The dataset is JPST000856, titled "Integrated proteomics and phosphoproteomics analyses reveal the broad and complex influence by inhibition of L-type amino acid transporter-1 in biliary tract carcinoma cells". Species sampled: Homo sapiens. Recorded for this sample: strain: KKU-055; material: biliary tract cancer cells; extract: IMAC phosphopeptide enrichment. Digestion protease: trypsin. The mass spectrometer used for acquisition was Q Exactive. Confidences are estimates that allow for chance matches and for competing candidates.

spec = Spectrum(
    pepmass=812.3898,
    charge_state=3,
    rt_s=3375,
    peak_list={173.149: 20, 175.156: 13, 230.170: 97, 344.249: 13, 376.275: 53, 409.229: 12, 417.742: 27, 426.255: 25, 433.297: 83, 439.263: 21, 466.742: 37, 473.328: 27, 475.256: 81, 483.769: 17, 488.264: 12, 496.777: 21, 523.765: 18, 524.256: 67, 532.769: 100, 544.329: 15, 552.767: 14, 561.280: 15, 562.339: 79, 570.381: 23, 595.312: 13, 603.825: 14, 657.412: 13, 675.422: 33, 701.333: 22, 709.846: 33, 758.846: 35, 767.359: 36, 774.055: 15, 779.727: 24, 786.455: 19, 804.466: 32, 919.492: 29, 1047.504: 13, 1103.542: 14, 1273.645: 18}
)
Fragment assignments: 376.275 y1; 433.297 y2; 562.339 y3; 675.422 y4; 804.466 y5; 919.492 y6; 417.742 b4^2; 475.256 b5^2; 532.769 b6^2; 561.280 b7^2; 544.329 y3-18; 657.412 y4-18; 786.455 y5-18; 1273.645 y10-98; 409.229 b4-17^2; 466.742 b5-17^2; 1047.504 b6-17; 523.765 b6-18^2; 524.256 b6-17^2; 1103.542 b7-18; 552.767 b7-17^2; 709.846 b10-98^2; 767.359 b11-98^2; 779.727 prec-98^3; 230.170 tag ion
Possible sequences:
* [+229.1629]-RRYEDDGIS[+79.9663]DDEIEGK[+229.1629] 0.99
Mods: a TMT 6/10/11-plex tag on the N-terminus, phosphorylation on S9 and a TMT 6/10/11-plex tag on K16 | Explained intensity: 77% | Backbone bonds with an ion: 10 of 15 | Stretches of unproven order: R1-E4, I8-D10